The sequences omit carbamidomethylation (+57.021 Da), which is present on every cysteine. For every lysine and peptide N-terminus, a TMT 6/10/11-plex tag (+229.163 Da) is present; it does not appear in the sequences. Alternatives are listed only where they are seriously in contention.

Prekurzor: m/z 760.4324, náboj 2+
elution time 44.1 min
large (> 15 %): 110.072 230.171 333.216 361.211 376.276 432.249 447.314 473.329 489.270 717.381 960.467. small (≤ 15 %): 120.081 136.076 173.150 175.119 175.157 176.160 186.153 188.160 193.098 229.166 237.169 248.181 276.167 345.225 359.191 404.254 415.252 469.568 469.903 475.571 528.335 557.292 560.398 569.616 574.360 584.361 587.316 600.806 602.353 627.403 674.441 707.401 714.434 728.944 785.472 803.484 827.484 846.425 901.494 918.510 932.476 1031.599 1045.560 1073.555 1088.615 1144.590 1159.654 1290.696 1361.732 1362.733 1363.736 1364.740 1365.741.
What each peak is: 230.171: intact tag | 333.216: a1+ | 361.211: b1+ | 376.276: y1+ | 404.254: a2+ | 432.249: b2+ | 447.314: y2+ | 489.270: b3+ | 560.398: y3+ | 574.360: a4+ | 602.353: b4+ | 674.441: y4+ | 717.381: b5+ | 785.472: y5-H2O+ | 803.484: y5+ | 846.425: b6+ | 918.510: y6+ | 932.476: a7+ | 960.467: b7+ | 1031.599: y7+ | 1045.560: a8+ | 1073.555: b8+ | 1088.615: y8+ | 1144.590: b9+ | 1159.654: y9+
Sequences that fit: {"MAGLDENIAK": "99%"}
Elemental formula: C60[13C]8H116N14[15N]2O20S
Monoisotopic mass: 1518.8482 Da
Precursor mass error: +1.4 ppm
Share of listed intensity explained: 67%
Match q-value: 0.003
Precursor neutral mass: 1518.850 Da
Termini: one end was not made by the enzyme

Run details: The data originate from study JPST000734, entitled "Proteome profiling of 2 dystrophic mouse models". The sample was taken from Mus musculus. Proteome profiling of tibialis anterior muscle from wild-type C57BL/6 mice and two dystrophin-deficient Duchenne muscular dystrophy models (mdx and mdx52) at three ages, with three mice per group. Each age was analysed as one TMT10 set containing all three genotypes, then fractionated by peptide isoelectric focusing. Conditions of this sample: strain: C57BL/6 background; material: tibialis anterior muscle; health: mixed: healthy and Duchenne muscular dystrophy models; time: 16 weeks of age; multiplexed genotypes: wild type, mdx, mdx52 (3 mice each); fraction: IEF fraction 40. Proteins were digested with trypsin. MS/MS on Q Exactive, fragmentation by HCD.